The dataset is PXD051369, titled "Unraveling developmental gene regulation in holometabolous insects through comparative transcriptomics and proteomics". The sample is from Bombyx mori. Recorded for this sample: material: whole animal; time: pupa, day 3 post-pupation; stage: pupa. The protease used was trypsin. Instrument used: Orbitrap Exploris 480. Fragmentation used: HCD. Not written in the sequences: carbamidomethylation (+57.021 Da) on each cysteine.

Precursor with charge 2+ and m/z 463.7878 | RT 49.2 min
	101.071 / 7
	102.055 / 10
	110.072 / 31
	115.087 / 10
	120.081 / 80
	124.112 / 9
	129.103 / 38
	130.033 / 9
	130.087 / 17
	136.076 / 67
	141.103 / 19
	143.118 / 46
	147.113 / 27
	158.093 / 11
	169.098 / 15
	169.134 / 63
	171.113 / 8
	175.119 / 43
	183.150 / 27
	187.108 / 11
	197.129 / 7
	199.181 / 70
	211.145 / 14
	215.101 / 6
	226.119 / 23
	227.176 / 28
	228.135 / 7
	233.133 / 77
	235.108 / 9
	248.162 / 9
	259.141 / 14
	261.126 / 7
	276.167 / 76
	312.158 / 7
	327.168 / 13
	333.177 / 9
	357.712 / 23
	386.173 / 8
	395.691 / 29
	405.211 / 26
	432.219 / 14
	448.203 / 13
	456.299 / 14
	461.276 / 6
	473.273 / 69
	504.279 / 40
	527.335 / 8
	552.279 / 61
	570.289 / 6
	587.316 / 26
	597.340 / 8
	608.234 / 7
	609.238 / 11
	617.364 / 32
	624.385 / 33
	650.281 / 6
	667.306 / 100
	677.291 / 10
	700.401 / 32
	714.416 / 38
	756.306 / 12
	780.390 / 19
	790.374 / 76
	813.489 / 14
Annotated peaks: {"immonium Q": 101.07, "y1-H2O": 129.10, "y1-NH3": 130.09, "y1": 147.11, "a2": 199.18, "b2": 227.18, "y4-H2O²⁺": 228.14, "y2": 248.16, "y4": 473.27, "y5-NH3": 570.29, "y5": 587.32, "y6": 700.40, "y7": 813.49}
Best match: ILINPQTK - 99%
Elemental formula: C42H75N11O12
Precursor error: +1.5 ppm
Cleavages seen: 6 of 7
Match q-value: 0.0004
Observed mass: 925.561 Da
Apparently also in the isolation window: M[Oxidation]IDFETR, 2+, precursor 464.22. Ions: y1 175.12, b2 261.13, y2 276.17, y3 405.21, y4 552.28, y5 667.31, y6 780.39